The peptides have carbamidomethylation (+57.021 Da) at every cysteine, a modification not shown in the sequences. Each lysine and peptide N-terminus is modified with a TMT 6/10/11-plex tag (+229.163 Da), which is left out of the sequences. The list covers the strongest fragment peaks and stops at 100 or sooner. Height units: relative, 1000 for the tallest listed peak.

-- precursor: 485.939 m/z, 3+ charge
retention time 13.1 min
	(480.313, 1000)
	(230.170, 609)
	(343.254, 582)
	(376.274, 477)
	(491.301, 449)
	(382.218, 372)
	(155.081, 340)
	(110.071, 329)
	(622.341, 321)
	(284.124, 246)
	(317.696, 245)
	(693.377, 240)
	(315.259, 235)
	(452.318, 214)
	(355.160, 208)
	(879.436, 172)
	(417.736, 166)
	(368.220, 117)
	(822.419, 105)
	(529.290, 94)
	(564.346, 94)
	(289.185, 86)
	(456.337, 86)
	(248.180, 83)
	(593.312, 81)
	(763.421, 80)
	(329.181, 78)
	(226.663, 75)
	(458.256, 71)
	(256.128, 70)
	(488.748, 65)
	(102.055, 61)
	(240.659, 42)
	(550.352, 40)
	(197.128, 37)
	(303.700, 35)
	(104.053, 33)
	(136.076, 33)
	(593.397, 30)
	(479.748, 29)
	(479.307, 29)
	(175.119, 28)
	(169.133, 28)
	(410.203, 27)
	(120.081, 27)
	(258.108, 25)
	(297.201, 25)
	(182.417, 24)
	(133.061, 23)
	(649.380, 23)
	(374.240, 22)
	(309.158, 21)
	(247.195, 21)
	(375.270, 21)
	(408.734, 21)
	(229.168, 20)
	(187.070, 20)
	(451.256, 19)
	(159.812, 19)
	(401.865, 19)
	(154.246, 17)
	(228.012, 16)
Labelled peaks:
102.055 → immonium E
104.053 → immonium M
110.071 → immonium H
155.081 → internal-PG
187.070 → internal-GE
230.170 → intact tag
240.659 → b2^2
258.108 → internal-GEA
284.124 → internal-PGE
289.185 → b3^2
315.259 → a1
317.696 → b4^2
343.254 → b1
355.160 → internal-PGEA
376.274 → y1
382.218 → b5^2
408.734 → b6-18^2
417.736 → b6^2
452.318 → a2
479.748 → y7-18^2
480.313 → b2
488.748 → y7^2
491.301 → y2
622.341 → y3
693.377 → y4
763.421 → b5
822.419 → y5
879.436 → y6
First choice: IHPGEAMDK
Chance of being right: 99%
Calculated mass: 1454.7957 Da | Matched intensity: 82% | Backbone bonds with an ion: 8 of 8 | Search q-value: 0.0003

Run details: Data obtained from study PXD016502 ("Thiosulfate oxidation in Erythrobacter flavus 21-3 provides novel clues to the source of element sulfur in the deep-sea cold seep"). The sample originates from Qipengyuania flava. The study asks how the cold-seep bacterium Erythrobacter flavus 21-3, which lacks the Sox complex, oxidises thiosulfate and makes zero-valent sulfur. TMT proteomics compared cells grown in 2216E medium with or without 40 mM thiosulfate, harvested at 18 h and 36 h, in three biological replicates. Candidate genes were then tested with knockout mutants. Recorded for this sample: strain: 21-3; genome: CP032228; material: cells; genotype: wild type; medium: 2216E marine broth in artificial seawater. The protease here was trypsin. Fragment spectra were generated by HCD and measured on Q Exactive Plus.